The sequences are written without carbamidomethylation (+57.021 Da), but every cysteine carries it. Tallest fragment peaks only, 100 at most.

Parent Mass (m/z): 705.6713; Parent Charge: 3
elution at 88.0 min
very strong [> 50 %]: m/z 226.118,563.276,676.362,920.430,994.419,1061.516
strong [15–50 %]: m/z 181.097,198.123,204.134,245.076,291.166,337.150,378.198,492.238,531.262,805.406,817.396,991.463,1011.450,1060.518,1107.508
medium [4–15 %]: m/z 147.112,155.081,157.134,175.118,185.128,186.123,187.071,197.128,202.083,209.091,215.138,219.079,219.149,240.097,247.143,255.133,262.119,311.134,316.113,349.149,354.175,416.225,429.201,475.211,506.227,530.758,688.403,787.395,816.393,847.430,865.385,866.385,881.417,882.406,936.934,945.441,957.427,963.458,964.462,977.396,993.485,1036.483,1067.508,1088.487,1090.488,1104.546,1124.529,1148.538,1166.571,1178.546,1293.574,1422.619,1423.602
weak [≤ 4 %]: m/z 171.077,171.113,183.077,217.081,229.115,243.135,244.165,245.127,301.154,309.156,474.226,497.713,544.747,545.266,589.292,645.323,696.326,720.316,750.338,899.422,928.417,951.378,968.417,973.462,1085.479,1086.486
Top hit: (+26)-QAQQERDELADEIANSSGK
Probability correct: 70%
Observed mass: 2113.992 Da
Explained peaks: y1 147.112 | b1 155.081 | LA-28 internal 157.134 | LA internal 185.128 | y2-18 186.123 | AD internal 187.071 | a2 198.123 | NS internal 202.083 | y2 204.134 | b2-17 209.091 | EL-28 internal 215.138 | DE-28 internal 217.081 | b2 226.118 | EL internal 243.135 | DE internal 245.076 | y3 291.166 | ADE internal 316.113 | b3-17 337.150 | b3 354.175 | y4 378.198 | y5-18 474.226 | y5-17 475.211 | y5 492.238 | b8-17^2 497.713 | b8^2 506.227 | y6-18 545.266 | y6 563.276 | y7 676.362 | b12^2 720.316 | y8-18 787.395 | y8 805.406 | b7-17 865.385 | y16^2 881.417 | b7 882.406 | y9 920.430 | y17-17^2 936.934 | y17^2 945.441 | y10-18 973.462 | y10 991.463 | b8-17 994.419 | b8 1011.450 | y11 1104.546 | b9-17 1107.508 | b9 1124.529 | b10-17 1178.546 | b11-17 1293.574 | b12-17 1422.619

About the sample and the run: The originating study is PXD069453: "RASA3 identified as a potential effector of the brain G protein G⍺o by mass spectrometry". The material is from Mus musculus. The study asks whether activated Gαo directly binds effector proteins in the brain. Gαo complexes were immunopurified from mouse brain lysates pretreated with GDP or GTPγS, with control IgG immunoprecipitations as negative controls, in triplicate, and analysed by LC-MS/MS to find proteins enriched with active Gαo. Conditions of this sample: material: whole brain lysate immunoprecipitate; treatment: anti-Gαo IP, GTPγS; dose: 100 µM nucleotide; extract: gel plug in-gel tryptic digest. Protease for the digest: trypsin. Spectra from Q Exactive Plus, fragmentation method HCD.